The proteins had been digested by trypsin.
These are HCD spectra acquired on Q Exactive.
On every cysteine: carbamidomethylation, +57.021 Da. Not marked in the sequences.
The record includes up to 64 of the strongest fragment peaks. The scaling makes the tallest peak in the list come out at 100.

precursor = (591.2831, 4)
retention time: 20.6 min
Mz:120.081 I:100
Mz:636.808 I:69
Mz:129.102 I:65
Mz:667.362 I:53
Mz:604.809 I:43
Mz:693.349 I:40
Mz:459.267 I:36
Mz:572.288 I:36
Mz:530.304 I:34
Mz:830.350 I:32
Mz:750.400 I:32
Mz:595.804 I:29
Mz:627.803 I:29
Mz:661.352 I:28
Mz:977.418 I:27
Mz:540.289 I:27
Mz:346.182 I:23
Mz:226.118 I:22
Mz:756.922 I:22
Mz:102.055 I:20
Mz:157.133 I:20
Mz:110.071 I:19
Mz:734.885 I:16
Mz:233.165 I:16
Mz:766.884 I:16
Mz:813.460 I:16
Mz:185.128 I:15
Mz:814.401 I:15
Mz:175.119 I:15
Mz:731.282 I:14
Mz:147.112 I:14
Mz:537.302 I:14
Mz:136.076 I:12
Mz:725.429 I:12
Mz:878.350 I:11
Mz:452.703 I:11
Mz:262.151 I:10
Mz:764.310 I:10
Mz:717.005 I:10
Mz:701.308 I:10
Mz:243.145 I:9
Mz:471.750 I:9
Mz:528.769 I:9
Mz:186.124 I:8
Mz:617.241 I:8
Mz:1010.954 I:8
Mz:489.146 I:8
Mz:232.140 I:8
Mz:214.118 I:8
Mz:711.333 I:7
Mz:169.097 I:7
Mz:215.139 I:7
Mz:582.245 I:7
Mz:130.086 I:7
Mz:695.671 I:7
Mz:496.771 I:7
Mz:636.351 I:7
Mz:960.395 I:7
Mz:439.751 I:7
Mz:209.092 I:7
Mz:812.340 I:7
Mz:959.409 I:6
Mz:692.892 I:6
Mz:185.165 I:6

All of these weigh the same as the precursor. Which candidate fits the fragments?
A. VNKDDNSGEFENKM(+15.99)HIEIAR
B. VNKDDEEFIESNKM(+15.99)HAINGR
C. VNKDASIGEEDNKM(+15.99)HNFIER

B

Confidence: 99%
Assigned peaks:
102.055  immonium E
110.071  immonium H
120.081  immonium F
157.133  int(AI-28)
175.119  y1
185.128  int(AI)
186.124  a2
214.118  b2
232.140  y2
243.145  int(NK)
346.182  y3
439.751  y8-64^2+
459.267  y4
471.750  y8^2+
489.146  int(DDEE)
496.771  y9-64^2+
528.769  y9^2+
530.304  y5
540.289  y10-64^2+
572.288  y10^2+
604.809  y11-64^2+
627.803  y11-18^2+
636.808  y11^2+
661.352  y12-64^2+
667.362  y6
693.349  y12^2+
701.308  b6
717.005  y18^3+
734.885  y13-64^2+
750.400  y7-64
766.884  y13^2+
812.340  b7-18
814.401  y7
830.350  b7
959.409  b8-18
960.395  b8-17
977.418  b8
1010.954  y17^2+